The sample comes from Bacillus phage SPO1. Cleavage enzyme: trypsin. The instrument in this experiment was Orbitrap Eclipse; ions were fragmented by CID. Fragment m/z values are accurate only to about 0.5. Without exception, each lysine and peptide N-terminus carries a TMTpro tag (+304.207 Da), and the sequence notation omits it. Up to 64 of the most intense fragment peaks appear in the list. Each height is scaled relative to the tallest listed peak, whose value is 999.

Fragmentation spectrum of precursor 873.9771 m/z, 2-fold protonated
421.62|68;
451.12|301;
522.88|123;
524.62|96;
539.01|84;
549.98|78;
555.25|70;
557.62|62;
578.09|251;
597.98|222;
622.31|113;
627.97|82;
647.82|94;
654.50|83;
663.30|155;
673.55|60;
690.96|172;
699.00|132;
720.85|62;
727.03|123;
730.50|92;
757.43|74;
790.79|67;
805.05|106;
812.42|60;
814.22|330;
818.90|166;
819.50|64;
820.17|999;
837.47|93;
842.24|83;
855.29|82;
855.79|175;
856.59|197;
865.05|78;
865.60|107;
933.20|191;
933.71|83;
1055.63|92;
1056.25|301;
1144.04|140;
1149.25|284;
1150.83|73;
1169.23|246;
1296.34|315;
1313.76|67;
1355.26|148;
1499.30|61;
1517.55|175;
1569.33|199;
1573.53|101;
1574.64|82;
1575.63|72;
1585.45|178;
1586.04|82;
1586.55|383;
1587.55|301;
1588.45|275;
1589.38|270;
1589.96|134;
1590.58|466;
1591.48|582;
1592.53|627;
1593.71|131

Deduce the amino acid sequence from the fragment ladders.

The precursor ion (m/z 873.9771, charge 2+) has a neutral mass of 1745.940 Da.

y series, read from the C-terminus, starting from water plus a proton (19.018):
y1 451.12: +432.10 = K(+304.21)
y2 597.98: +146.86 = F
y3 727.03: +129.05 = E
y4 814.22: +87.19 = S
y6 1056.25: +242.03 = a gap (could be E + L/I, or N + Q, in either order)
y7 1169.23: +112.98 = L/I
y 1355.26: +186.03 = a gap (could be W, or A + D, or E + G, or S + V, in either order)
From the last y ion to the whole peptide (MH+): 391.69 = S with the terminal +304.21

b-ion series, N-terminus onward, starting at 1.007 (a proton):
b 578.09: +577.08 = a gap (could be S + W, after taking off the terminal +304.21, in either order)
b 690.96: +112.87 = L/I
b 805.05: +114.09 = N
b 933.20: +128.15 = Q
b 1149.25: +216.05 = a gap (could be C + L/I, or D + T, or E + S, in either order)
b 1296.34: +147.09 = F
Last b -> MH+ - H2O (whole peptide): 432.60 = K(+304.21)

Reading, N- to C-terminus: S(186.03 Da)LNQSEFK (unresolved stretches are given as masses). I and L are not distinguished.

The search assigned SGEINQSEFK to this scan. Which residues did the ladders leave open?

186.03: GE, 186.064 by calculation
Calculated mass 1745.945 Da; observed 1745.940 Da.

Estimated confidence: 99%
Marked peaks: 451.12 (y1+), 549.98 (a3+), 578.09 (b3+), 597.98 (y2+), 690.96 (b4+), 727.03 (y3+), 805.05 (b5+), 814.22 (y4+), 933.20 (b6+), 1056.25 (y6+), 1149.25 (b8+), 1169.23 (y7+), 1296.34 (b9+), 1355.26 (y9+)